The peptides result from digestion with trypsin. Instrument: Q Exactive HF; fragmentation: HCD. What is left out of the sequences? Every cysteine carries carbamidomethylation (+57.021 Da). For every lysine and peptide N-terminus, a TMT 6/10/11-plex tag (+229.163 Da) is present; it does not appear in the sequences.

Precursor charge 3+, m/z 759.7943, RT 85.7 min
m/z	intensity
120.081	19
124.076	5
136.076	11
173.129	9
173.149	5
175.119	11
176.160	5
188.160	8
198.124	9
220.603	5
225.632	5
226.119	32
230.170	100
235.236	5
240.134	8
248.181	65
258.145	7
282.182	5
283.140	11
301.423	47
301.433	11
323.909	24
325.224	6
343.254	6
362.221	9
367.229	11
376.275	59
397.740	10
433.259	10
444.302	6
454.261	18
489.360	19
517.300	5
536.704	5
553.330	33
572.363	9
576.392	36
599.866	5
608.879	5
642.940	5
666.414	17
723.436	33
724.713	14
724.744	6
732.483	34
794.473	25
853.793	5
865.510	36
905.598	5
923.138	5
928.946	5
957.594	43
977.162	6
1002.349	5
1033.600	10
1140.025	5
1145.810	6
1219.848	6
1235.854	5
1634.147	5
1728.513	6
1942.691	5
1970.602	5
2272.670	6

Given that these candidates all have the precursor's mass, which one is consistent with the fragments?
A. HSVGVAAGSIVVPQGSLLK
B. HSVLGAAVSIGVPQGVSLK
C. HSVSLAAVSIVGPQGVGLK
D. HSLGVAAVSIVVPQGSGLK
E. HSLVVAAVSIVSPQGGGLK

Answer: B
A count of matched b and y ions gives 5 for A, 15 for B, 5 for C, 10 for D and 5 for E.

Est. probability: 99%
Peak labels:
m/z 198.12: int. PQ-CO
m/z 226.12: int. PQ
m/z 230.17: whole tag
m/z 240.13: int. AVS-H2O
m/z 258.15: int. AVS
m/z 283.14: int. PQG
m/z 362.22: b5^2
m/z 367.23: b1
m/z 376.28: y1
m/z 397.74: b6^2
m/z 433.26: b7^2
m/z 454.26: b2
m/z 489.36: y2
m/z 517.30: b9-H2O^2
m/z 553.33: b3
m/z 576.39: y3
m/z 666.41: b4
m/z 723.44: b5
m/z 732.48: y5
m/z 794.47: b6
m/z 865.51: b7
m/z 957.59: y7
m/z 1033.60: b9-H2O